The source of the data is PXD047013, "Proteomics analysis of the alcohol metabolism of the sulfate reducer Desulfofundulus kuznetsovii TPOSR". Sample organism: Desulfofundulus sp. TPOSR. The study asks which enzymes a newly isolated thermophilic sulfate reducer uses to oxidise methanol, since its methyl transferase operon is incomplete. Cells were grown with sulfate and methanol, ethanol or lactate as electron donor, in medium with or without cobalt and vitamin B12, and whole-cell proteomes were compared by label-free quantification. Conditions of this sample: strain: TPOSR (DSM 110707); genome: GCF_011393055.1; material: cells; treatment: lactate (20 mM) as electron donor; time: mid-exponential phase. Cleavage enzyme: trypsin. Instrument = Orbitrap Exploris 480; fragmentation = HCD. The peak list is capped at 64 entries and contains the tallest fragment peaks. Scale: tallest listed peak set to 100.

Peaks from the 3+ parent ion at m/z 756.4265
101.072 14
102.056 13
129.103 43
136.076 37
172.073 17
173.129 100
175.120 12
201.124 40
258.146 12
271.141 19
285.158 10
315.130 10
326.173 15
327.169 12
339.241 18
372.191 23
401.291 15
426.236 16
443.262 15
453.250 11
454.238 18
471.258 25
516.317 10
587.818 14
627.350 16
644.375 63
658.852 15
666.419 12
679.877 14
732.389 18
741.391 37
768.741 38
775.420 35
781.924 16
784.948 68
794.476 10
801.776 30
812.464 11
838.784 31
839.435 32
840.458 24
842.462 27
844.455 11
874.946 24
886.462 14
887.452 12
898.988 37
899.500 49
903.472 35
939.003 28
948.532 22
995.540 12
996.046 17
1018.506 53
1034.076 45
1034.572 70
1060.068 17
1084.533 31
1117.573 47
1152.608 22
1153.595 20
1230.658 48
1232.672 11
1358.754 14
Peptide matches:
1. SLGNVVDPLKVIQ[Deamidated]QMGADILR (65%)
2. SLGNVVDPLKVIQQMGADILR isolated at M+1 (30%)
From protein: Isoleucine--tRNA ligase (ileS, A0A6N7ISR1)
Peaks accounted for for the leading candidate:
  173.13 a2
  1034.57 y19^2 iso1
  644.38 y6
  1034.08 y19^2
  201.12 b2
  898.99 y16^2
  903.47 y8
  775.42 y7
  471.26 b5
  840.46 y15-18^2
  372.19 b4
  948.53 y17^2
  271.14 internal GNV
  454.24 b5-17
  339.24 internal PLK
  627.35 y6-17
  401.29 y3
  443.26 a5
  326.17 internal DPL
  886.46 y8-17
  101.07 Q immonium
  175.12 y1
  258.15 b3
  453.25 b5-18
  516.32 y4
  285.16 internal LGN